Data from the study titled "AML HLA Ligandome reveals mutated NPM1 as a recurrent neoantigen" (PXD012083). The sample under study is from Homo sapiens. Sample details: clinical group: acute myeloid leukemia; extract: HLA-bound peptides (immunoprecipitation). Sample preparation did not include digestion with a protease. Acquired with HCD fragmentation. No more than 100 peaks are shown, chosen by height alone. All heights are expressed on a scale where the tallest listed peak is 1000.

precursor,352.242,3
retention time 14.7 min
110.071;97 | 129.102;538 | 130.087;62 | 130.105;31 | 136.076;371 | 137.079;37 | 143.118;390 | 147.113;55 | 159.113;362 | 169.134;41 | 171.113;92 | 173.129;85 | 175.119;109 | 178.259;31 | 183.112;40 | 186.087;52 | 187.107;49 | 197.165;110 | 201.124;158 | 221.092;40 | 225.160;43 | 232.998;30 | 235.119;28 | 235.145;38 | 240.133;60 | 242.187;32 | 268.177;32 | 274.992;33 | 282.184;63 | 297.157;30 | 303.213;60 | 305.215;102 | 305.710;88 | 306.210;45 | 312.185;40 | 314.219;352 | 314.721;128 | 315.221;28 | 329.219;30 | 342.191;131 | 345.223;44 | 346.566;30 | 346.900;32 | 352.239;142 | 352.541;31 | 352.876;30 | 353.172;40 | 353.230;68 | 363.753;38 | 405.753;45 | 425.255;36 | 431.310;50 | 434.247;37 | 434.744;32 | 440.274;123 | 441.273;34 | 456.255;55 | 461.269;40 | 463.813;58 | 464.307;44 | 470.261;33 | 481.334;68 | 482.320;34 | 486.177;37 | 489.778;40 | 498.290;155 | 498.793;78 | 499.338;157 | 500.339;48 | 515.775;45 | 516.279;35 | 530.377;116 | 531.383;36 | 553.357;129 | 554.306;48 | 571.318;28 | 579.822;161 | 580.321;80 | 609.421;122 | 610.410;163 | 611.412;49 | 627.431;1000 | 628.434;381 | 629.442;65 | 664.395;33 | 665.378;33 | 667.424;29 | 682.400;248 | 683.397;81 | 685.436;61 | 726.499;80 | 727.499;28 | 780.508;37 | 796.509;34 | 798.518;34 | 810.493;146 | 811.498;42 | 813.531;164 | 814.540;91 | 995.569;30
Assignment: KLSVPVRKK
Confidence: 99%
Next best: none
Modified residues: none; Share of listed intensity explained: 42%; Cleavages seen: 8 of 8; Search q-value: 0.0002; Protein: Transcriptional regulator ATRX (ATRX, P46100); Position in protein: 690-698; Protein's organism: Homo sapiens; Observed mass: 1053.704 Da
Fragment assignments:
  627.431 y5
  129.102 y1-H2O
  628.434 y5 iso1
  314.219 y5^2+
  813.531 y7
  610.410 y5-NH3
  352.239 prec^3+
  314.721 y5^2+ iso1
  530.377 y4
  814.540 y7 iso1
  726.499 y6
  353.230 internal PVR
  629.442 y5 iso2
  130.087 y1-NH3
  463.813 y8^2+
  147.113 y1
  431.310 y3
  611.412 y5-NH3 iso1
  225.160 b2-NH3
  363.753 y6^2+
  780.508 b7
  531.383 y4 iso1
  796.509 y7-NH3
  346.900 prec-NH3^3+ iso1
  242.187 b2
  130.105 y1-H2O iso1
  346.566 prec-NH3^3+
  329.219 b3
  727.499 y6 iso1
  315.221 y5^2+ iso2